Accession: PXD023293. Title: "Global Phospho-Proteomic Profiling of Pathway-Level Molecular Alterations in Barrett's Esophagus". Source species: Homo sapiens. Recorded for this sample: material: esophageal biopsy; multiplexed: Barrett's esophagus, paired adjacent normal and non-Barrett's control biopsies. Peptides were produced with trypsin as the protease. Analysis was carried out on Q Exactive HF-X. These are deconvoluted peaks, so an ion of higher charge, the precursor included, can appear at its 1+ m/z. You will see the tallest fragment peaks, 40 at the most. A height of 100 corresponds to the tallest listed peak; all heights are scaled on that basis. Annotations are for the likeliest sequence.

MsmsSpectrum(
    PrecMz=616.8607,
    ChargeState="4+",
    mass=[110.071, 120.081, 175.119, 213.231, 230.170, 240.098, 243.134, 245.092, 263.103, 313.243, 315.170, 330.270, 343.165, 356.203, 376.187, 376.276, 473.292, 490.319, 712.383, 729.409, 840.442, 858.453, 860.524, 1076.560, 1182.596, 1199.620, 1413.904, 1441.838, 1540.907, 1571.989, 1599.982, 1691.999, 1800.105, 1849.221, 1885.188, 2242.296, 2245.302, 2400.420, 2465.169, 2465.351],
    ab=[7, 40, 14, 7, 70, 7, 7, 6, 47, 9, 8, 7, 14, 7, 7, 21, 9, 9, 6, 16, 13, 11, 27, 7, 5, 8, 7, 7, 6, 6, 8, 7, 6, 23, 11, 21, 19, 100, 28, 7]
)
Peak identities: 175.119 [y(1)] | 230.170 [tag ion] | 860.524 [b(4)] | 1413.904 [b(7)] | 1441.838 [y(10)-CH4SO] | 1540.907 [y(11)-CH4SO] | 1571.989 [a(8)] | 1599.982 [b(8)] | 1800.105 [b(10)]
Best hit: [+229.1629]-K[+229.1629]GTDVPK[+229.1629]WISIM[+15.9949]TER
Confidence: fairly high, 90%
Other possibilities: none close
PTMs: a TMT 6/10/11-plex tag on the N-terminus, a TMT 6/10/11-plex tag on K1, a TMT 6/10/11-plex tag on K7 and oxidation on M12; Formula: C102[13C]12H189N24[15N]3O30S; Theoretical neutral mass: 2463.4128 Da; Error: +0.4 ppm; Explained intensity: 23%; Order taken from the database: K1-D4, V5-K7, I9-S10, I11-E14